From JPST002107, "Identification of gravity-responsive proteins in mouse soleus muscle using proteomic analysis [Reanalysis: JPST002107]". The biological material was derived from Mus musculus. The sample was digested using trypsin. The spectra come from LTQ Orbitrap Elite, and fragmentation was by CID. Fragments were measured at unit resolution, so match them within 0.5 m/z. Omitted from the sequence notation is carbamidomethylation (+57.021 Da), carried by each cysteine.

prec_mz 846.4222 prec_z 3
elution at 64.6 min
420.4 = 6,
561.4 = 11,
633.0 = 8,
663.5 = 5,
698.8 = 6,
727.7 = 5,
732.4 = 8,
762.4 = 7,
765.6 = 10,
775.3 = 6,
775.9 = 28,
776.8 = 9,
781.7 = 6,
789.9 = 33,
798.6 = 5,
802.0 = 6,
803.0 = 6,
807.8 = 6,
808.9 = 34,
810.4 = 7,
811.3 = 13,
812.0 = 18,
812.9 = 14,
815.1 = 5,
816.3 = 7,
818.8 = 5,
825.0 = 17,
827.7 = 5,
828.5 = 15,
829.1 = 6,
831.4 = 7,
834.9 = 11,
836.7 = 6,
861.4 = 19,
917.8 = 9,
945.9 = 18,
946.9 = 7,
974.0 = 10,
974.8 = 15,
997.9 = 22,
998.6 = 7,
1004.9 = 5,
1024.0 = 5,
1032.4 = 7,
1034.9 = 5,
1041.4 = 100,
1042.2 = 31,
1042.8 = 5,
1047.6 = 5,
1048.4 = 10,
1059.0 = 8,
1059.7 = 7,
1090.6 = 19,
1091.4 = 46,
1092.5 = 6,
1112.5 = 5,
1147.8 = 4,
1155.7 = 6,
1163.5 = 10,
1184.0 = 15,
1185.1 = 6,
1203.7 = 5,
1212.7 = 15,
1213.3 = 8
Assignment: LGGEVSCLVAGTKCDKVVQDLCK isolated at M+1
Chance of being right: 65%
Annotated peaks:
420.4 = 6 [y3],
561.4 = 11 [?],
633.0 = 8 [?],
663.5 = 5 [y5],
698.8 = 6 [?],
727.7 = 5 [?],
732.4 = 8 [?],
762.4 = 7 [y6],
765.6 = 10 [b15-H2O++],
775.3 = 6 [?],
775.9 = 28 [y13++],
776.8 = 9 [?],
781.7 = 6 [?],
789.9 = 33 [y21+++],
798.6 = 5 [?],
802.0 = 6 [?],
803.0 = 6 [?],
807.8 = 6 [?],
808.9 = 34 [?],
810.4 = 7 [?],
811.3 = 13 [y14++],
812.0 = 18 [?],
812.9 = 14 [?],
815.1 = 5 [?],
816.3 = 7 [b8],
818.8 = 5 [?],
825.0 = 17 [?],
827.7 = 5 [?],
828.5 = 15 [?],
829.1 = 6 [?],
831.4 = 7 [?],
834.9 = 11 [?],
836.7 = 6 [?],
861.4 = 19 [y7],
917.8 = 9 [y16++],
945.9 = 18 [?],
946.9 = 7 [?],
974.0 = 10 [?],
974.8 = 15 [?],
997.9 = 22 [y17++],
998.6 = 7 [?],
1004.9 = 5 [?],
1024.0 = 5 [?],
1032.4 = 7 [?],
1034.9 = 5 [?],
1041.4 = 100 [y18++],
1042.2 = 31 [?],
1042.8 = 5 [?],
1047.6 = 5 [?],
1048.4 = 10 [?],
1059.0 = 8 [b20++],
1059.7 = 7 [?],
1090.6 = 19 [y19++],
1091.4 = 46 [?],
1092.5 = 6 [?],
1112.5 = 5 [?],
1147.8 = 4 [?],
1155.7 = 6 [?],
1163.5 = 10 [?],
1184.0 = 15 [y21++],
1185.1 = 6 [?],
1203.7 = 5 [?],
1212.7 = 15 [?],
1213.3 = 8 [?]